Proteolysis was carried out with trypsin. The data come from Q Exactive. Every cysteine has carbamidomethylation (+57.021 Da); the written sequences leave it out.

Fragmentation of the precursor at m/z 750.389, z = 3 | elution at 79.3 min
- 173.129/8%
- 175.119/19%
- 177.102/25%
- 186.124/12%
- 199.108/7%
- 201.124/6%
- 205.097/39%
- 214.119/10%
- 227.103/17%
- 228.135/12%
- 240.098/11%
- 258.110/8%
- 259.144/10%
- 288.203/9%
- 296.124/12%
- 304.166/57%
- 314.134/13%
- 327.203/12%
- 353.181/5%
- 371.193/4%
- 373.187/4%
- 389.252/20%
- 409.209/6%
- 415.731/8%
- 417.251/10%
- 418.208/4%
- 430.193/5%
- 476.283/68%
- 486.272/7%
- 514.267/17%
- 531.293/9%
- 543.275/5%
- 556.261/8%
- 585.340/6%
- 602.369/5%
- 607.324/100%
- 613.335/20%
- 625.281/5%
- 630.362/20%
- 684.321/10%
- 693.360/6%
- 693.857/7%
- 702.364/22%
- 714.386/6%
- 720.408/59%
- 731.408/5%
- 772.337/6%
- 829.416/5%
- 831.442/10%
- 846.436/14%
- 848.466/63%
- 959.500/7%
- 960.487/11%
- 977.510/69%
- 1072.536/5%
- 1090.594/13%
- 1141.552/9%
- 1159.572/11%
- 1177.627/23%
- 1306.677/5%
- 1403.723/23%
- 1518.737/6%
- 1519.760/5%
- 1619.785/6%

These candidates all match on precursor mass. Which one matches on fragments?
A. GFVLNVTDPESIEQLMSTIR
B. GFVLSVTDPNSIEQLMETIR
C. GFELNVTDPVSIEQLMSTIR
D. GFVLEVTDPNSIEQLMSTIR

Option A, GFVLNVTDPESIEQLMSTIR.

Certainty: firm
Fragment annotation:
m/z 173.129: int VT-CO
m/z 175.119: y(1)
m/z 177.102: a(2)
m/z 186.124: y(3)-H2O 2+
m/z 199.108: int PE-CO
m/z 201.124: int VT
m/z 205.097: b(2)
m/z 214.119: int NV
m/z 227.103: int PE
m/z 228.135: int LN
m/z 240.098: int EQ-H2O
m/z 258.110: int EQ
m/z 288.203: y(2)
m/z 296.124: int TDP-H2O
m/z 304.166: b(3)
m/z 314.134: int TDP
m/z 327.203: int VLN
m/z 353.181: int IEQ-H2O
m/z 371.193: int IEQ
m/z 373.187: int QLM
m/z 389.252: y(3)
m/z 415.731: y(7)-H2O 2+
m/z 417.251: b(4)
m/z 430.193: int NVTD
m/z 476.283: y(4)
m/z 514.267: b(5)-NH3
m/z 531.293: b(5)
m/z 556.261: int PESIE
m/z 602.369: a(6)
m/z 607.324: y(5)
m/z 613.335: b(6)-NH3
m/z 630.362: b(6)
m/z 684.321: int PESIEQ
m/z 693.360: y(12)-H2O 2+
m/z 693.857: y(12)-NH3 2+
m/z 702.364: y(12) 2+
m/z 714.386: b(7)-NH3
m/z 720.408: y(6)
m/z 731.408: b(7)
m/z 829.416: b(8)-NH3
m/z 831.442: y(7)-NH3
m/z 846.436: b(8)
m/z 848.466: y(7)
m/z 959.500: y(8)-H2O
m/z 960.487: y(8)-NH3
m/z 977.510: y(8)
m/z 1072.536: b(10)
m/z 1090.594: y(9)
m/z 1141.552: b(11)-H2O
m/z 1159.572: b(11)
m/z 1177.627: y(10)
m/z 1306.677: y(11)
m/z 1403.723: y(12)
m/z 1518.737: y(13)
m/z 1519.760: y(13) isotope
m/z 1619.785: y(14)